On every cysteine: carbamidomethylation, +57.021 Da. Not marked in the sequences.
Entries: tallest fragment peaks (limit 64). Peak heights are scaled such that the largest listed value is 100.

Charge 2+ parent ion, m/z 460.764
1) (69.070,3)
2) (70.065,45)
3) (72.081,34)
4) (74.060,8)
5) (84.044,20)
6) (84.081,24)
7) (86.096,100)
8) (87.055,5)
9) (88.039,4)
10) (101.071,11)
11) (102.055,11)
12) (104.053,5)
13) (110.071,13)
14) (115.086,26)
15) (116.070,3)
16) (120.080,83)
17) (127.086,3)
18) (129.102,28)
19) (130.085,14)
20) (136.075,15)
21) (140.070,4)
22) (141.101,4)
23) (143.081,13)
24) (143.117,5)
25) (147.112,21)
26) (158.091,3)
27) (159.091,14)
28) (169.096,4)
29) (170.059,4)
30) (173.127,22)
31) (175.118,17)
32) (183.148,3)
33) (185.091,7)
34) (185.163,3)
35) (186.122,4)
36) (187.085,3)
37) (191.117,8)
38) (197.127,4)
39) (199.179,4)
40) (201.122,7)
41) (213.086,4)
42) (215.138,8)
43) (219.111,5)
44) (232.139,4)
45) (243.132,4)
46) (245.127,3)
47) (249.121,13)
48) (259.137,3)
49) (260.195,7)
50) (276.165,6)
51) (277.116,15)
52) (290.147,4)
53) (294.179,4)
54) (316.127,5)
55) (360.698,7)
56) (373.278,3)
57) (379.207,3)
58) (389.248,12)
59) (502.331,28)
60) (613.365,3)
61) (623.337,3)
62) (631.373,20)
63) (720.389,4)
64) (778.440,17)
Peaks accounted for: 175.118 y1, 276.165 y2, 389.248 y3, 502.331 y4, 631.373 y5, 778.440 y6, 143.081 b2, 290.147 b3, 158.091 y1-NH3, 259.137 y2-NH3, 613.365 y5-H2O, 115.086 a2, 191.117 AF-CO internal, 197.127 LT-H2O internal, 215.138 LT internal, 219.111 AF internal, 243.132 EL internal, 249.121 FE-CO internal, 277.116 FE internal, 74.060 Imm-T, 84.044 Imm-E-H2O, 86.096 Imm-L/I, 102.055 Imm-E, 120.080 Imm-F
Call: AAFELLTR (high)
PTMs: none; Elemental formula: C42H69N11O12; Matched intensity: 54%; Cleavages seen: 6 of 7; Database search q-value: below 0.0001; Protein: Si:dkey-34d22.2 (rab42b, A0A671WKE2); Protein positions: 165-172; Organism: Sparus aurata

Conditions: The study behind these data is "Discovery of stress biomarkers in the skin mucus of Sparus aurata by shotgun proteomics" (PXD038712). Sample source (organism): Sparus aurata. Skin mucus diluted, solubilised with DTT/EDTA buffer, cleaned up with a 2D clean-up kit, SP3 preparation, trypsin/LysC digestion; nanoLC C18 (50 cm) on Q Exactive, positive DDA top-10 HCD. Experimental condition: material: skin mucus; treatment: hypoxia. Enzyme: trypsin. Measurements were performed with Q Exactive as the instrument.